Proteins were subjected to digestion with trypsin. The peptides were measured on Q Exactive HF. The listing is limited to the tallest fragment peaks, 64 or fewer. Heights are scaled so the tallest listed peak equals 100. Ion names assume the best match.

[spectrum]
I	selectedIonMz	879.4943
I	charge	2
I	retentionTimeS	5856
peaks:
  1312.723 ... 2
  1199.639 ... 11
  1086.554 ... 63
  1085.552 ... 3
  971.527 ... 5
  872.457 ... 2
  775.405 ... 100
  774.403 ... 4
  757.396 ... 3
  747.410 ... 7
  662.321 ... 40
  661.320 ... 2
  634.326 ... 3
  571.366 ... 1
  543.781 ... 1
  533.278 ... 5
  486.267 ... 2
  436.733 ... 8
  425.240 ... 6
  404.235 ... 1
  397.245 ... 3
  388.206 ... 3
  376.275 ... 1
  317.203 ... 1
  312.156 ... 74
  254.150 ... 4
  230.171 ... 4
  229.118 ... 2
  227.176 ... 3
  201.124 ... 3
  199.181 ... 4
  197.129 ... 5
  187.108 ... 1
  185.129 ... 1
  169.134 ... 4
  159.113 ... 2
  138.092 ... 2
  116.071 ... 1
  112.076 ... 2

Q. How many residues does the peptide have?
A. 15 residues.

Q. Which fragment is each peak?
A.
b1 +(tmt)-S 317.203
b2 +S 404.235
b3 +E 533.278
b4 +E 662.321
b5 +L 775.405
b6 +P 872.457
b7 +V 971.527
b8 +D 1086.554
b9 +I 1199.639
b10 +I 1312.723
b5-H2O 757.396
a4 634.326
a5 747.410
int SV-CO 159.113
int PV-CO 169.134
int LA 185.129
int SV 187.108
int PV 197.129
int II-CO 199.181
int DI-CO 201.124
int II 227.176
int DI 229.118
int PVD 312.156
int LPVD 425.240
cleaved tag 230.171

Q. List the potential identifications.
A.
- (tmt)-SSEELPVDIILASVG (99%)

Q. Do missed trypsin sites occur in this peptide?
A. None were missed.